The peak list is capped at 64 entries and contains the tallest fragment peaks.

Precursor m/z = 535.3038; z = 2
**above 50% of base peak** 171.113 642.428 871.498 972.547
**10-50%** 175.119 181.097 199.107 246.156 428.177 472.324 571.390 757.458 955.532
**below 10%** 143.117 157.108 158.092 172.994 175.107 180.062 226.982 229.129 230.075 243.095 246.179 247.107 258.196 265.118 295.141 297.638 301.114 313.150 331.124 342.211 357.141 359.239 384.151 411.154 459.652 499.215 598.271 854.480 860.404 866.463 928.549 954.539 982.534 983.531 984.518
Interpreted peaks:
157.11 → y1-H2O
158.09 → y1-NH3
171.11 → a2
175.12 → y1
181.10 → b2-H2O
199.11 → b2
229.13 → y2-NH3
230.08 → ND internal
246.16 → y2
295.14 → b3-H2O
301.11 → NDA internal
313.15 → b3
331.12 → TND internal
342.21 → y3-NH3
359.24 → y3
411.15 → b4-NH3
428.18 → b4
472.32 → y4
499.22 → b5
571.39 → y5
642.43 → y6
757.46 → y7
854.48 → y8-NH3
871.50 → y8
954.54 → y9-H2O
972.55 → y9
Possible identities:
#1 PTNDAVLIAR | secure
PTMs: none
Elemental formula: C46H80N14O15
Precursor mass error: +0.3 ppm
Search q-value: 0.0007
Source protein: Polyribonucleotide nucleotidyltransferase (pnp, Q6MMS2)
Residues: 81-90
Order not shown by the fragments: none

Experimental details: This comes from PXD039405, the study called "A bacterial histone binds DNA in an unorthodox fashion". Sample details: organism: Bdellovibrio bacteriovorus; material: cells; extract: whole cell extract; method: Q Exactive, HCD, 120 min gradient. The enzyme used for digestion was trypsin. The data were collected using HCD fragmentation.